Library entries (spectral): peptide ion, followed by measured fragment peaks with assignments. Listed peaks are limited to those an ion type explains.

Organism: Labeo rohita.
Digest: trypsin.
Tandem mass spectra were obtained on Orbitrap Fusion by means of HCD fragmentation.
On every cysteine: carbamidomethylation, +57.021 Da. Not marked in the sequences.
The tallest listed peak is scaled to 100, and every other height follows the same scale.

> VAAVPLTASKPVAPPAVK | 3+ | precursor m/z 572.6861
129.101[76] = y(1)-H2O+;130.085[18] = y(1)-NH3+;143.116[89] = a(2)+;147.111[56] = y(1)+;159.111[27] = y(3)++;171.111[94] = b(2)+;242.148[99] = b(3)+;246.180[14] = y(2)+;268.163[14] = int(AVP);312.190[18] = int(PLT)
365.218[16] = int(PVAP);511.320[54] = y(5)+;598.350[21] = int(PLTASK);688.412[100] = y(14)++;778.474[54] = y(8)+;993.597[16] = y(10)+
Confidence in the match: almost certain, 99%

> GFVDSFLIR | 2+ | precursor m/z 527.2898
120.080[50] = imm. F;175.118[21] = y(1)+;177.101[100] = a(2)+;205.096[30] = b(2)+;288.200[9] = y(2)+;401.283[13] = y(3)+;548.350[11] = y(4)+;635.383[59] = y(5)+;732.395[9] = y(6)-H2O+;750.407[99] = y(6)+
849.474[72] = y(7)+
Confidence in the match: almost certain, 99%

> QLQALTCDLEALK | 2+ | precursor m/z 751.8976
101.070[15] = a(1)+;102.053[8] = imm. E;129.101[19] = y(1)-H2O+;130.085[16] = y(1)-NH3+;147.111[32] = y(1)+;187.143[13] = int(LT-CO);197.126[50] = int(LT-H2O);200.101[13] = int(QA);214.153[70] = a(2)+;215.137[100] = int(LT)
224.137[17] = b(2)-H2O+;225.121[23] = b(2)-NH3+;242.148[33] = b(2)+;260.191[9] = y(2)+;331.230[17] = y(3)+;352.193[21] = b(3)-H2O+;353.179[93] = b(3)-NH3+;370.206[21] = b(3)+;424.216[52] = b(4)-NH3+;441.237[13] = b(4)+
522.762[13] = y(9)-H2O++;523.264[16] = y(9)-NH3++;688.368[10] = y(6)+;742.886[44] = precursor-H2O++;831.397[14] = y(7)-NH3+;848.415[27] = y(7)+;949.457[92] = y(8)+;1044.513[71] = y(9)-H2O+;1062.535[46] = y(9)+;1133.577[57] = y(10)+
1225.578[12] = b(11)-H2O+;1244.609[20] = y(11)-NH3+;1261.624[40] = y(11)+
Confidence in the match: almost certain, 99%